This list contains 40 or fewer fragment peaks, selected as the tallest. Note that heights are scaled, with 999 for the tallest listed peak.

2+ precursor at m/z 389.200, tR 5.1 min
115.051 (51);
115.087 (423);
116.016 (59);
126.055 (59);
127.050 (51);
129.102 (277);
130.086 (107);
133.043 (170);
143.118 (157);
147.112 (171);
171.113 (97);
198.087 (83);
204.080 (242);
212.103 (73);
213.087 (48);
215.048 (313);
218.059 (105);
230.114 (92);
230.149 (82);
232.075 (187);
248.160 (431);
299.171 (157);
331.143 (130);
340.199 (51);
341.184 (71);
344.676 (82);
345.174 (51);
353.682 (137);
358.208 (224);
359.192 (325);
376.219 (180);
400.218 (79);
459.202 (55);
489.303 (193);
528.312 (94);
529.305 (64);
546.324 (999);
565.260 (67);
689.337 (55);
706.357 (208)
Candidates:
* AC(cam)GLQTK (99%)
Modified residues: carbamidomethylation on C2 | Intensity explained: 78% | Backbone bonds with an ion: 6 of 6 | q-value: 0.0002 | Source protein: Vitelline membrane outer layer protein 1 homolog (VMO1, Q7Z5L0) | Location: 173-179 | Taxon: Homo sapiens | Precursor neutral mass: 776.385 Da | Specificity: one end was not made by the enzyme | Residues whose order the peaks leave open: none
Annotation:
- y1, 147.112
- y2, 248.160
- y3, 376.219
- y4, 489.303
- y5, 546.324
- y6, 706.357
- y6 2+, 353.682
- b2, 232.075
- y1-H2O, 129.102
- y1-NH3, 130.086
- y2-H2O, 230.149
- y3-H2O, 358.208
- y3-NH3, 359.192
- y5-H2O, 528.312
- y6-H2O 2+, 344.676
- a2, 204.080
- int. GL-CO, 143.118
- int. GL, 171.113
- int. QT-H2O, 212.103
- int. C(cam)G, 218.059
- int. QT, 230.114
- int. GLQ, 299.171
- int. C(cam)GL, 331.143
- int. GLQT, 400.218
- int. C(cam)GLQ, 459.202
- Imm-C(cam), 133.043

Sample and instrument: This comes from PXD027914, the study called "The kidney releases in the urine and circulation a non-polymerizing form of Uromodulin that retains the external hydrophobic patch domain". The sample was obtained from Homo sapiens. Proteolytic enzyme: trypsin. The technique used to fragment the peptides was HCD.